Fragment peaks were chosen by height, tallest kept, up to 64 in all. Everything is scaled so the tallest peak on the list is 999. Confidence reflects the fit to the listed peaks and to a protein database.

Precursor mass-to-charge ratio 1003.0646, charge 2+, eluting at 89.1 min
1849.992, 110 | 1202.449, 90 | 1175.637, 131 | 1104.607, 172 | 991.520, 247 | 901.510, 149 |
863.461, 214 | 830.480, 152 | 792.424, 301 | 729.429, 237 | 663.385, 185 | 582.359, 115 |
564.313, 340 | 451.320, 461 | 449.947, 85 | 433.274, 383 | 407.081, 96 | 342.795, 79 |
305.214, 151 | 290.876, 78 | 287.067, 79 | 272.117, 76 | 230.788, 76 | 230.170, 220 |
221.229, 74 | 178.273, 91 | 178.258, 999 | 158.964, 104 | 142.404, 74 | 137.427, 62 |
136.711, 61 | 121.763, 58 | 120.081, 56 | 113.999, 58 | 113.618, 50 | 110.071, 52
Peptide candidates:
- (tmtpro)-QMVEAQLATFMK(tmtpro): secure, 99%
Precursor mass error: +5.6 ppm
Matched intensity: 55%
Protein match: Protein S100-A9 (S100a9, P31725)
Order not shown by the fragments: none
Peak labels:
m/z 120.08: Imm-F
m/z 305.21: intact tag
m/z 433.27: b1+
m/z 451.32: y1+
m/z 564.31: b2+
m/z 582.36: y2+
m/z 663.39: b3+
m/z 729.43: y3+
m/z 792.42: b4+
m/z 830.48: y4+
m/z 863.46: b5+
m/z 901.51: y5+
m/z 991.52: b6+
m/z 1104.61: b7+
m/z 1175.64: b8+

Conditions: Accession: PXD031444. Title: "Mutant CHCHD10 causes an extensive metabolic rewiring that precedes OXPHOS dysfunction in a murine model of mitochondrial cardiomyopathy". The sample was obtained from Mus musculus. Proteins were proteolysed with trypsin. The mass spectrometer used was Orbitrap Fusion Lumos, with HCD as the fragmentation method.